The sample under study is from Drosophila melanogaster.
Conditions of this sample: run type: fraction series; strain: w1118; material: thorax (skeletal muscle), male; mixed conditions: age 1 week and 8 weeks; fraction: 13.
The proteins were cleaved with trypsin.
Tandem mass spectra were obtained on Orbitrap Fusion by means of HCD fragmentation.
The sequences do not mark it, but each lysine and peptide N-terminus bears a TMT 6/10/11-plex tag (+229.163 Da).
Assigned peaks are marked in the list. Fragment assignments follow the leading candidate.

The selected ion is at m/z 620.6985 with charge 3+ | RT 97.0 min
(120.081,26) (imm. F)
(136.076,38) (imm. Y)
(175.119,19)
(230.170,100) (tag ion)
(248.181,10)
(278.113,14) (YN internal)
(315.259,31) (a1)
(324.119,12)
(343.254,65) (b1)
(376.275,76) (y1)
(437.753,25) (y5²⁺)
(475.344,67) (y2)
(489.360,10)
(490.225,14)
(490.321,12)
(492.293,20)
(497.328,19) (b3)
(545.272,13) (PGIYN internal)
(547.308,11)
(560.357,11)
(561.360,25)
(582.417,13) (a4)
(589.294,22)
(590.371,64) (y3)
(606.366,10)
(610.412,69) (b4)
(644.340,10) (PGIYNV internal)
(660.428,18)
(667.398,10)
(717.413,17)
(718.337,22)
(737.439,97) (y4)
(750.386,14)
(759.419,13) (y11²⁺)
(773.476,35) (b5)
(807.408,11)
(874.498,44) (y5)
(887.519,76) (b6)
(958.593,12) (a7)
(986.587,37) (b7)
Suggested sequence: IPGIYNVHFDVK
Match probability: 99%
PTMs: only the fixed ones; Molecular formula: C83[13C]8H140N18[15N]2O21; Calculated monoisotopic mass: 1859.0711 Da; Matched intensity: 78%; Backbone bonds with an ion: 10 of 11; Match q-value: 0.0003; Protein: AT13539p (BcDNA:AT13539, Q9VPP7); Protein's organism: Drosophila melanogaster; Measured neutral mass: 1859.074 Da